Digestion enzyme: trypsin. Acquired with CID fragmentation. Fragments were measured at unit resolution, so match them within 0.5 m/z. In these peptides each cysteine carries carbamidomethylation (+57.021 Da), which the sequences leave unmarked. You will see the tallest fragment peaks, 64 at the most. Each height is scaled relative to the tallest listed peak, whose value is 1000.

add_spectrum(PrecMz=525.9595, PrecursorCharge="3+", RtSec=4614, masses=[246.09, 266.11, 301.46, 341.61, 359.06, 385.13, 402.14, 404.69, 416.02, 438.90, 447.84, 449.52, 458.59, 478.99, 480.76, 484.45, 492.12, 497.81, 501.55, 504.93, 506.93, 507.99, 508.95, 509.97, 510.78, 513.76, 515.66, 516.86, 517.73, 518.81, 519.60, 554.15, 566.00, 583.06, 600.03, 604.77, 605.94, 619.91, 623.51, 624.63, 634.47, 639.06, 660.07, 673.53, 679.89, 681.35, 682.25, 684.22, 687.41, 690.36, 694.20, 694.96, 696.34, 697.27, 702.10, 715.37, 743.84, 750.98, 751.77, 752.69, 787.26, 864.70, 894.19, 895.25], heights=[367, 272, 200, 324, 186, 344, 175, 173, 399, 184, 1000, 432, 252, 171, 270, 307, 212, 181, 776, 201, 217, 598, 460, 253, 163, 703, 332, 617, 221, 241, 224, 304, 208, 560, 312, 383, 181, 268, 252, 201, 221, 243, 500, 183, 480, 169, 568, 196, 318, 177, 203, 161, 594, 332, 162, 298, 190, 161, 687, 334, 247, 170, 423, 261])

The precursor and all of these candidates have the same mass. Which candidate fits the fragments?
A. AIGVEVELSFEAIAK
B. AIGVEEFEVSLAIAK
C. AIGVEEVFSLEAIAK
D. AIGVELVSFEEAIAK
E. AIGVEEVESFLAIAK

D. b and y ions matched in the spectrum: 6 for A, 8 for B, 6 for C, 12 for D and 6 for E.

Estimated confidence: firm
Peaks accounted for: 266.11: y5²⁺ | 341.61: b7²⁺ | 385.13: b8²⁺ | 402.14: y4 | 447.84: y8²⁺ | 458.59: b9²⁺ | 554.15: y10²⁺ | 583.06: b6 | 660.07: y6 | 679.89: b13²⁺ | 682.25: b7 | 696.34: y13²⁺ | 715.37: b14²⁺ | 894.19: y8 | 895.25: y8 13C